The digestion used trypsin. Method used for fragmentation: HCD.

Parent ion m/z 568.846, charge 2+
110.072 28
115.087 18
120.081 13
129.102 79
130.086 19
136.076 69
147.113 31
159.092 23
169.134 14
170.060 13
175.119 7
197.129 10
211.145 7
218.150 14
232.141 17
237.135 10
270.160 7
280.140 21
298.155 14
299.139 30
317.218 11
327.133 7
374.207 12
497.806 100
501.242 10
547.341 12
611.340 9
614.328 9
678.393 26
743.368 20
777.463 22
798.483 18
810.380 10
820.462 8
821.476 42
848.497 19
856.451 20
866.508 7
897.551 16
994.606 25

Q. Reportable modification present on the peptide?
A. Yes, record carbamylation on the N-terminus.

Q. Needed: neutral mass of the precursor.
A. 1135.677 Da, i.e. (m/z − 1.00728) × 2.

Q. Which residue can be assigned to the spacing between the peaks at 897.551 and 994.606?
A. Gap: 97.055 | Match: proline (P) | Residue mass: 97.053

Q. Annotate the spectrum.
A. 147.113 y1, 218.150 y2, 317.218 y3, 798.483 y7, 897.551 y8, 994.606 y9, 497.806 y9++, 820.462 b7, 129.102 y1-H2O, 130.086 y1-NH3, 115.087 a1, 678.393 PVIRPD internal

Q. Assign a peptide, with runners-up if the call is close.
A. [Carbamyl]-VPVIRPDVAK
Assignment confidence: very likely, 90%

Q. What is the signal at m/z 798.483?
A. Identity of m/z 798.483: y7 - the last 7 residues (IRPDVAK), charge 1+.

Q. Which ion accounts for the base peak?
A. mz=497.806; ion=y9++; description=the last 9 residues (PVIRPDVAK), charge 2+

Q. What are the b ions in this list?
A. b7.

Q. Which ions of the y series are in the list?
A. y1, y2, y3, y7, y8 and y9.